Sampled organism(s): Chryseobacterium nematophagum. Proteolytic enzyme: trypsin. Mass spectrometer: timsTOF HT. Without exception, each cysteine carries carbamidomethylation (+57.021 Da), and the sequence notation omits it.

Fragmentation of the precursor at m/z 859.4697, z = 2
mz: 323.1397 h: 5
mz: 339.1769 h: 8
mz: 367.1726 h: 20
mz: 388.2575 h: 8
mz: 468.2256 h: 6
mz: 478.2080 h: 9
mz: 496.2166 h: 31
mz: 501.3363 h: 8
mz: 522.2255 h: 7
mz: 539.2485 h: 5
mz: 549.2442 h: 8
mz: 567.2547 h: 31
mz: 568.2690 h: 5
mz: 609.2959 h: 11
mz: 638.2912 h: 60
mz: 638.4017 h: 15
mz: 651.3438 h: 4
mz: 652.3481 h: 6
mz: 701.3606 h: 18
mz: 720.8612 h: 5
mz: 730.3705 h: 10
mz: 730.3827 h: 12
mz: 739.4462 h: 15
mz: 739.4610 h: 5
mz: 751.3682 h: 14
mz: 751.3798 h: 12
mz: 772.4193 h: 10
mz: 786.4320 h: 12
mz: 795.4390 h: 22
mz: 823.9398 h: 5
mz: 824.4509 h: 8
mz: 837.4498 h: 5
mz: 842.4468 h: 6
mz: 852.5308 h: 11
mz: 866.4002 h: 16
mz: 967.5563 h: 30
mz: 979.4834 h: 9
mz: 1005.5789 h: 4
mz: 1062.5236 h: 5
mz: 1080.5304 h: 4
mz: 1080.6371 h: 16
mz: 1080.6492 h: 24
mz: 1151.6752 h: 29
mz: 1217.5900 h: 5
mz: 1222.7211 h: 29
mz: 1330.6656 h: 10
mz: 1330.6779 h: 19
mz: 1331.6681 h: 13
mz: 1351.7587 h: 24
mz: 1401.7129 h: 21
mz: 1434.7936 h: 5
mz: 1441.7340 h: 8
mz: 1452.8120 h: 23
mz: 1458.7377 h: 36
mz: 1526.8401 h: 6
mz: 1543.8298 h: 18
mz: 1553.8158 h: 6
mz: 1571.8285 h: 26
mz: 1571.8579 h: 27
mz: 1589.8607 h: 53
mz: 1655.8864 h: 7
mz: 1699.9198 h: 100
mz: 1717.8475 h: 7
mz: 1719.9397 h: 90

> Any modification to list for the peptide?
No.

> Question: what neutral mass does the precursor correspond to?
The calculation (m/z − 1.00728) × 2 returns 1716.925 Da.

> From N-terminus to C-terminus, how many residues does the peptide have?
17 residues in total.

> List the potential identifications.
AGHTEAAIDLTHLAGLK
Estimated probability: 99%

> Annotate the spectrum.
| m/z | ion |
|---|---|
| 339.1769 | a4+ |
| 367.1726 | b4+ |
| 388.2575 | y4+ |
| 478.2080 | b5-H2O+ |
| 496.2166 | b5+ |
| 501.3363 | y5+ |
| 549.2442 | b6-H2O+ |
| 567.2547 | b6+ |
| 609.2959 | b12++ |
| 638.2912 | b7+ |
| 638.4017 | y6+ |
| 701.3606 | b14++ |
| 720.8612 | b15-H2O++ |
| 739.4462 | y7+ |
| 751.3682 | b8+ |
| 786.4320 | y15-H2O++ |
| 795.4390 | y15++ |
| 823.9398 | y16++ |
| 852.5308 | y8+ |
| 866.4002 | b9+ |
| 967.5563 | y9+ |
| 979.4834 | b10+ |
| 1062.5236 | b11-H2O+ |
| 1080.5304 | b11+ |
| 1080.6371 | y10+ |
| 1151.6752 | y11+ |
| 1217.5900 | b12+ |
| 1222.7211 | y12+ |
| 1330.6779 | b13+ |
| 1351.7587 | y13+ |
| 1401.7129 | b14+ |
| 1434.7936 | y14-H2O+ |
| 1452.8120 | y14+ |
| 1458.7377 | b15+ |
| 1543.8298 | a16+ |
| 1553.8158 | b16-H2O+ |
| 1571.8285 | b16+ |
| 1571.8579 | y15-H2O+ |
| 1589.8607 | y15+ |

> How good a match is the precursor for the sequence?
Calculation gives m/z 859.4652, hence an error of +5.2 ppm.

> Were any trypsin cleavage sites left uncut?
Zero.

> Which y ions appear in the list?
y4, y5, y6, y7, y8, y9, y10, y11, y12, y13, y14, y15 and y16.